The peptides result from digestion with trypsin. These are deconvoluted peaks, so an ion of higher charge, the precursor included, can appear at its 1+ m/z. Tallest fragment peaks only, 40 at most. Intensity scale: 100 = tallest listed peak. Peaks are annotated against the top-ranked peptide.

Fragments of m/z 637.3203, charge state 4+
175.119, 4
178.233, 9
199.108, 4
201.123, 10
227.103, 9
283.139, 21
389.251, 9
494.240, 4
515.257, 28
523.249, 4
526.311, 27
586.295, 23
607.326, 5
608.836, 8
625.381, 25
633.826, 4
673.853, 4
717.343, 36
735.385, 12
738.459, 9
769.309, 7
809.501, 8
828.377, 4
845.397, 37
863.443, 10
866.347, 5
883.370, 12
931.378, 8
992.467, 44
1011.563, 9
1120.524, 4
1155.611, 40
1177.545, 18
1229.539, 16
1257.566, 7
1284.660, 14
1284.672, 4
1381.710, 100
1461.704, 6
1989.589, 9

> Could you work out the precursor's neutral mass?
The value is 2545.252 Da, the product of (m/z − 1.00728) and 4.

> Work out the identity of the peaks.
y1 175.119, int(PE-CO) 199.108, a2 201.123, int(PE) 227.103, y3 389.251, b4 494.240, y4 526.311, b5 607.326, y5 625.381, y12-H2O^2+ 633.826, b6 735.385, y6 738.459, y7 809.501, b7 863.443, y9 1011.563, y11 1155.611, y12 1284.660, y13 1381.710

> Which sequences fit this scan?
EVQHLQQTSNPEGSSDALVHTLR
Certainty: 99%

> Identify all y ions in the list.
y1, y3, y4, y5, y6, y7, y9, y11, y12 and y13.

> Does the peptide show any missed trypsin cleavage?
No missed cleavages.